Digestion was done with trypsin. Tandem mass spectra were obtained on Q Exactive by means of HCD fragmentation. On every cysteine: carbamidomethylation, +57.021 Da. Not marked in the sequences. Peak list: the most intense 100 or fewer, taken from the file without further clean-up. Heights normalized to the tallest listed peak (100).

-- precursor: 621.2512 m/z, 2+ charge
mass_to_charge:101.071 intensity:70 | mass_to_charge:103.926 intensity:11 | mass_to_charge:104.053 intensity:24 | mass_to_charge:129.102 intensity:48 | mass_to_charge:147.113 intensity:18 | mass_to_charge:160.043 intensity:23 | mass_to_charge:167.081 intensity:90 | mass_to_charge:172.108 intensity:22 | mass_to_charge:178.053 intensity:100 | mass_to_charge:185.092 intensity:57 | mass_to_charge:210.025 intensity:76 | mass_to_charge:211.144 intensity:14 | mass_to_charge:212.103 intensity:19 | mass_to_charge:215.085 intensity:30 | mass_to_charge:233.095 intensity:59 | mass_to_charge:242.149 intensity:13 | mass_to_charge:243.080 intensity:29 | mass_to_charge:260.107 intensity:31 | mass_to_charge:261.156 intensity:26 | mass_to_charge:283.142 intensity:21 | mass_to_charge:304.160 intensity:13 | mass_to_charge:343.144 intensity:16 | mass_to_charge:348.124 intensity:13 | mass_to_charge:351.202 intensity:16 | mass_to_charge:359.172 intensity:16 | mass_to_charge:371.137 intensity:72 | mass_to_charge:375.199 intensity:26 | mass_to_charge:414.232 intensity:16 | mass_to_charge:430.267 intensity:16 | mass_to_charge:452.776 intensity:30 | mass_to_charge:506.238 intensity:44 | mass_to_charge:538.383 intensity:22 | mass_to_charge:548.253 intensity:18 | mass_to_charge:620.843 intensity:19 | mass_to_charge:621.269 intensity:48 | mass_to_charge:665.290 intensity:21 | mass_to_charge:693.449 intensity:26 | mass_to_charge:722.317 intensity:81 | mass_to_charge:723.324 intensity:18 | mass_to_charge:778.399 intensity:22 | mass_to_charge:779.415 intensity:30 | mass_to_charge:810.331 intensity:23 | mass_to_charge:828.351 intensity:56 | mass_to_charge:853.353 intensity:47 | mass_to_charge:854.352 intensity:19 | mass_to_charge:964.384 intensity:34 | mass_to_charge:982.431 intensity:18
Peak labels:
immonium Q: 101.071
immonium M: 104.053
y1-H2O: 129.102
y1: 147.113
a2: 233.095
b2-H2O: 243.080
y2: 261.156
int(MTD): 348.124
b3-H2O: 371.137
y3: 375.199
y4: 506.238
y6: 722.317
y6 M+1: 723.324
y7: 853.353
y7 M+1: 854.352
y8-NH3: 964.384
Proposed peptide: EMQMTDMNNK
Reliability: 99%
Could also be: none close
Modifications: none
Elemental formula: C47H80N14O19S3
Precursor error: -0.6 ppm
Explained intensity: 40%
Bond coverage: 6 of 9
Measured neutral mass: 1240.488 Da
Residues the ladder does not order: E1-Q3, T5-D6